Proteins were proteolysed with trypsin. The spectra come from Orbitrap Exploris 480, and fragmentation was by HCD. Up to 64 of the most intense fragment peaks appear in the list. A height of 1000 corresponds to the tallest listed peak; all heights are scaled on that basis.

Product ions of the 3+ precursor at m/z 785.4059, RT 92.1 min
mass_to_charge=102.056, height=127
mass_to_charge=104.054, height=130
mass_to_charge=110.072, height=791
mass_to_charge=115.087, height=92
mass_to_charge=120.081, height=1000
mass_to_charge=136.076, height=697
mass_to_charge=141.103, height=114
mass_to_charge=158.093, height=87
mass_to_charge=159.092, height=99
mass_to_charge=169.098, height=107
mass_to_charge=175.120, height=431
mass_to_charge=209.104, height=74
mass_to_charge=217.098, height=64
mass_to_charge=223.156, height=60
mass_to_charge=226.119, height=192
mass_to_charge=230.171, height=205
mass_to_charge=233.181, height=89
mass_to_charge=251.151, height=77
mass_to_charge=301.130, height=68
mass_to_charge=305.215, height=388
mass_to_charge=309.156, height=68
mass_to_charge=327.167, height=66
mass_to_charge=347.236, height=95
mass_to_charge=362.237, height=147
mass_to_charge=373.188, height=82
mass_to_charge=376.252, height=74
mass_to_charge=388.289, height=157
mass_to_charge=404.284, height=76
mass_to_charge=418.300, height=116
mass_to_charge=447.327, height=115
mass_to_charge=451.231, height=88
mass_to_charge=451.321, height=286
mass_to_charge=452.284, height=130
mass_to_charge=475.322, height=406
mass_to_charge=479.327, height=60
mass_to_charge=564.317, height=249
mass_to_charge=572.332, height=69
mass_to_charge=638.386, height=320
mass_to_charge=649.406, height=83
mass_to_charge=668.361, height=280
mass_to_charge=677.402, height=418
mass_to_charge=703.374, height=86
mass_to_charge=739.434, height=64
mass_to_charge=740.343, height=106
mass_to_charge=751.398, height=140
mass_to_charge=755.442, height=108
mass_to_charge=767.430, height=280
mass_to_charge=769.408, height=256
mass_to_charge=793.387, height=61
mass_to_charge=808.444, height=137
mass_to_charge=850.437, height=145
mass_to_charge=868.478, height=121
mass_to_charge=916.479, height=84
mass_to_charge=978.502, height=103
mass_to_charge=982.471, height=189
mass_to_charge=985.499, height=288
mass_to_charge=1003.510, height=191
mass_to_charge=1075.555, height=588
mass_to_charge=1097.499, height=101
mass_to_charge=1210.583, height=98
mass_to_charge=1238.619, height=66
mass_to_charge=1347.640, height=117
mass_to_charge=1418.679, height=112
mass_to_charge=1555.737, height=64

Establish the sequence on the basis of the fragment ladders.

The uncharged mass of the precursor at m/z 785.4059 (3+) is 2353.196 Da.

y series, read from the C-terminus, starting from water plus a proton (19.018):
y1 175.120: +156.102 = R
y? 572.332: +397.212 = a stretch that the mass alone does not identify
y? 703.374: +131.042 = M
y? 850.437: +147.063 = F
y? 978.502: +128.065 = Q
y? 1075.555: +97.053 = P
y? 1238.619: +163.064 = Y
Interval from the last y ion to the full peptide (MH+): 1115.58 = a stretch that the mass alone does not identify

Stepping through the b ions from the N-terminus, beginning from a proton (1.007):
b1 452.284: +451.277 = F with the terminal +304.21
b3 668.361: +216.077 = maybe C + L/I, or D + T, or E + S; order not shown
b4 769.408: +101.047 = T
b5 916.479: +147.071 = F
b6 1003.510: +87.031 = S

Across the two ladders, b 1003.510 to the complement of y 1238.619: 113.08 = L/I

The steps fix (tmtpro)-F<gap 216.077>TFSLYPQFM<gap 397.212>R, where a mass stands for residues that they leave open. L is written for L/I.

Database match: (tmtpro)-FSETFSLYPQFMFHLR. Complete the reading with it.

SE accounts for the 216.077 gap (calc. 216.075).
FHL accounts for the 397.212 gap (calc. 397.211).
Its calculated mass is 2353.189 Da, and the precursor gives 2353.196.

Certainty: confident
Fragment assignments: {"y1 +R": 175.120, "y4 +FHL": 572.332, "y5 +M": 703.374, "y6 +F": 850.437, "y7 +Q": 978.502, "y8 +P": 1075.555, "y9 +Y": 1238.619, "b1 +(tmtpro)-F": 452.284, "b3 +SE": 668.361, "b4 +T": 769.408, "b5 +F": 916.479, "b6 +S": 1003.510, "y1-NH3": 158.093, "b4-H2O": 751.398, "b6-H2O": 985.499, "internal HL-CO": 223.156, "internal PQ": 226.119, "internal HL": 251.151, "internal PQF": 373.188, "immonium E": 102.056, "immonium M": 104.054, "immonium H": 110.072, "immonium F": 120.081, "immonium Y": 136.076, "cleaved tag": 305.215}